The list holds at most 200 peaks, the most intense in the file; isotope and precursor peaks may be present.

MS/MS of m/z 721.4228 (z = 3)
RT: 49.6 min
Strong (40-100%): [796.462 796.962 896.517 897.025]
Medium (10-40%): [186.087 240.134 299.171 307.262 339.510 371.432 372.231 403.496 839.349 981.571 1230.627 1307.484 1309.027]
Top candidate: LSGISLPERVPLSLPSELVR
Reliability: about even
Neutral mass: 2161.247 Da
Peak assignments:
| m/z | ion |
|---|---|
| 240.134 | b3-H2O |
| 796.462 | y14(2+) |
| 796.962 | y14(2+) 13C |
| 896.517 | y16(2+) |
| 897.025 | y16(2+) 13C |
| 981.571 | y18(2+) |

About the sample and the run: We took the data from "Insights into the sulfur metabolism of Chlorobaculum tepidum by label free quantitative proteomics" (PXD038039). Sample from Chlorobaculum tepidum TLS. The sample: material: extracellular sulfur globules; time: 20 hours post incubation. The digesting enzyme was trypsin. Ions fragmented via HCD.